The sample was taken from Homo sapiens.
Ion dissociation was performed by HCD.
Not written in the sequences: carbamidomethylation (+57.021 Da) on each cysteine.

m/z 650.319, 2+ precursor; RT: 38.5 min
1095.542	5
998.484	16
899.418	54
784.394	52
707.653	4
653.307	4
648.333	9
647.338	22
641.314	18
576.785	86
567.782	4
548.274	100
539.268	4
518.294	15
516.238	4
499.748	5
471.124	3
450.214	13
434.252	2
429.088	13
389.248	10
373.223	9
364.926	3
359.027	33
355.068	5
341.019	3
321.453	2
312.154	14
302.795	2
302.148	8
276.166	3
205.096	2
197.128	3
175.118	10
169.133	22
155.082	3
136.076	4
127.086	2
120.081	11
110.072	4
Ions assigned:
175.118	y1 +R
276.166	y2 +T
389.248	y3 +L
518.294	y4 +E
647.338	y5 +E
784.394	y6 +H
899.418	y7 +D
450.214	y7²⁺
998.484	y8 +V
499.748	y8²⁺
1095.542	y9 +P
548.274	y9²⁺
576.785	y10²⁺ +G
205.096	b2 +FG
302.148	b3 +P
516.238	b5 +VD
653.307	b6 +H
539.268	y9-H2O²⁺
567.782	y10-H2O²⁺
641.314	precursor-H2O²⁺
127.086	internal GP-CO
155.082	internal GP
169.133	internal PV-CO
197.128	internal PV
312.154	internal PVD
110.072	imm H
120.081	imm F
What it could be:
  FGPVDHEELTR - secure, 99%
Share of listed intensity explained: 84% | Bond coverage: 10 of 10 | From protein: Cyclin-dependent kinase inhibitor 1B (CDKN1B, P46527) | Protein positions: 33-43 | Stretches of unproven order: none